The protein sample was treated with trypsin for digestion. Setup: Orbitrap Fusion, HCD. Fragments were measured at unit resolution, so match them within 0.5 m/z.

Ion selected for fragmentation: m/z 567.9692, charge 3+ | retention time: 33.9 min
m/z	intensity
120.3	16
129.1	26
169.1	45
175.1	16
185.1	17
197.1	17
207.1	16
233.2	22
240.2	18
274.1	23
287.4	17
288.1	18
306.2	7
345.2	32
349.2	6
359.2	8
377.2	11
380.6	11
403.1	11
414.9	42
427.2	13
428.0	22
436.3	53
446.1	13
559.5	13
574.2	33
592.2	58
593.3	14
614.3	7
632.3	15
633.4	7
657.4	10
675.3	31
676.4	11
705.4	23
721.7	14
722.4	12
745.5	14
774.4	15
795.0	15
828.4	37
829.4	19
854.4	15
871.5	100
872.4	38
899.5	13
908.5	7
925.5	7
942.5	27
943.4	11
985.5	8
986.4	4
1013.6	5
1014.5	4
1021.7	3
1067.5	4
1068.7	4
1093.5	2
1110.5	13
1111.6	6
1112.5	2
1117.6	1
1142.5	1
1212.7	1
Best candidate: FSAASQPAAPVTK[+43.0058]EVR - probable
Mods: carbamylation on K13
Theoretical neutral mass: 1700.8846 Da
Mass error: +0.7 ppm
Intensity explained: 54%
Backbone bonds with an ion: 12 of 15
Observed mass: 1700.886 Da
Order not fixed by the main ion series: F1-A3, S5-Q6
What each peak is: 175.1 = y1, 274.1 = y2, 403.1 = y3, 574.2 = y4, 675.3 = y5, 774.4 = y6, 871.5 = y7, 436.3 = y7(2+), 942.5 = y8, 1013.6 = y9, 306.2 = b3, 377.2 = b4, 592.2 = b6, 345.2 = b7(2+), 380.6 = b8(2+), 854.4 = y7-NH3, 925.5 = y8-NH3, 1093.5 = y10-NH3, 288.1 = b3-H2O, 359.2 = b4-H2O, 207.1 = a2, 349.2 = a4, 1110.5 = y10 or b12-H2O, 593.3 = b6 iso1, 676.4 = y5 iso1, 872.4 = y7 iso1, 943.4 = y8 iso1, 1014.5 = y9 iso1